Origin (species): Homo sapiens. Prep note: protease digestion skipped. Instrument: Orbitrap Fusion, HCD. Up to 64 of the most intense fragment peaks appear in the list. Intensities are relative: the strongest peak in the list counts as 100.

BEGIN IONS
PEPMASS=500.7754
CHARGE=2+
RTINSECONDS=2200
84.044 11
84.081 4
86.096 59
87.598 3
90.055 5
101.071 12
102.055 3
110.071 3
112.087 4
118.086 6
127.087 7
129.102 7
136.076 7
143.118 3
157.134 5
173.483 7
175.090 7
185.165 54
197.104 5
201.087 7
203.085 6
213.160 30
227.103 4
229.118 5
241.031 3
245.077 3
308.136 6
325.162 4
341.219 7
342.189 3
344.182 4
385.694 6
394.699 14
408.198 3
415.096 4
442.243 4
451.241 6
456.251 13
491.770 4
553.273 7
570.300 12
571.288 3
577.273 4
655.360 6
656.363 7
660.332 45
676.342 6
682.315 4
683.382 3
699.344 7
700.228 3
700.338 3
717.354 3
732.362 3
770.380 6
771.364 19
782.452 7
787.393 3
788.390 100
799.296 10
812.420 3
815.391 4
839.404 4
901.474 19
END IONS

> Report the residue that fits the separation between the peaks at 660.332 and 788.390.
That is a gap of 128.058, so it matches glutamine (Q) (residue mass 128.059).

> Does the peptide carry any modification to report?
The answer is no.

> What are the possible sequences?
VLQGRLDEA (0.99)

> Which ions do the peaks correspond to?
* 90.055 = y(1) +A
* 660.332 = y(6)
* 788.390 = y(7) +Q
* 394.699 = y(7)^2+
* 901.474 = y(8) +L
* 451.241 = y(8)^2+
* 213.160 = b(2) +VL
* 341.219 = b(3) +Q
* 782.452 = b(7)
* 456.251 = b(8)^2+ +E
* 201.087 = y(2)-H2O
* 770.380 = y(7)-H2O
* 771.364 = y(7)-NH3
* 385.694 = y(7)-H2O^2+
* 185.165 = a(2)
* 491.770 = precursor-H2O^2+
* 229.118 = internal-LD
* 245.077 = internal-DE
* 342.189 = internal-QGR
* 442.243 = internal-GRLD
* 84.044 = immonium E-H2O
* 86.096 = immonium L/I
* 101.071 = immonium Q
* 102.055 = immonium E
* 112.087 = immonium R-NH3